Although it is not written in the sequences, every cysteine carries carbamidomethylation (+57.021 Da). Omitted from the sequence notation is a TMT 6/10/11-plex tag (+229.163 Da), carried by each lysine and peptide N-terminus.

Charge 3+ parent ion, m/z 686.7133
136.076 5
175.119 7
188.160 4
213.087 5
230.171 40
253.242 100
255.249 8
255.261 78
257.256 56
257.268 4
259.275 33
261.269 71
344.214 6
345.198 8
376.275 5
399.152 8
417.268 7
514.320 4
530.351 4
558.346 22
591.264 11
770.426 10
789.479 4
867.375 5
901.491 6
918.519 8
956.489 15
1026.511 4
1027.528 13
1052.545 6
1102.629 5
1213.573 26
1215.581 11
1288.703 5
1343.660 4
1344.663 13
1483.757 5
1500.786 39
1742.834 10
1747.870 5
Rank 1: NTLPDADAIEQEKR
ID confidence: almost certain, 99%
Calculated monoisotopic mass: 2057.1159 Da | Precursor error: +1.1 ppm | Share of listed intensity explained: 29% | Cleavages seen: 8 of 13 | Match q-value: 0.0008 | Observed mass: 2057.118 Da | Order taken from the database: T2-L3, P4-D5, A6-D7, Q11-K13
Annotated peaks: 175.119 is y1 | 230.171 is tag ion | 344.214 is b1 | 399.152 is internal PDAD | 417.268 is a2 | 530.351 is a3 | 558.346 is b3 | 770.426 is b5 | 789.479 is y4 | 901.491 is y5-NH3 | 918.519 is y5 | 956.489 is b7 | 1027.528 is b8 | 1288.703 is y9 | 1483.757 is y11-NH3 | 1500.786 is y11

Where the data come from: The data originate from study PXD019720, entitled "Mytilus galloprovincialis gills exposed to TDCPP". The sample originates from Mytilus galloprovincialis. Recorded for this sample: run type: fraction series; material: gills; mixed conditions: control, solvent control (acetone) and TDCPP 10 µg/L at 7 and 28 days; extract: high pH reversed-phase peptide fraction; fraction: fraction 3. The sample was digested using trypsin. Data acquired on LTQ Orbitrap Elite.